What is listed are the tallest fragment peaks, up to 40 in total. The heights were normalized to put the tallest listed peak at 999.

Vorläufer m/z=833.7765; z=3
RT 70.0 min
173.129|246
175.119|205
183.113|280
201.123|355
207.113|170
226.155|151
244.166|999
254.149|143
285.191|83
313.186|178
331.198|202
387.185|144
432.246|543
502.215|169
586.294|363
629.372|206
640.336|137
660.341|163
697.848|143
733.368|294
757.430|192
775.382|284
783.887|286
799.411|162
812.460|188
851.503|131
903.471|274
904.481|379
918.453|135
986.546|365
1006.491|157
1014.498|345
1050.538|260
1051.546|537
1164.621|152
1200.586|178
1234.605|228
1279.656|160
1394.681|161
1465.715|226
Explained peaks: y1+ +R 175.12, y6+ 629.37, y7+ +Q 757.43, y9+ +TQ 986.55, b4+ 313.19, a4+ 285.19
Leading candidate: IAGALSEEGKSLEEVTQQAQLAAR
Reliability: low
Precursor neutral mass: 2498.308 Da

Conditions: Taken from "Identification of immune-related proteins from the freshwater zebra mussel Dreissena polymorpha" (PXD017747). Organism of origin: Dreissena polymorpha. For digestion, trypsin was used. Acquired on Q Exactive HF.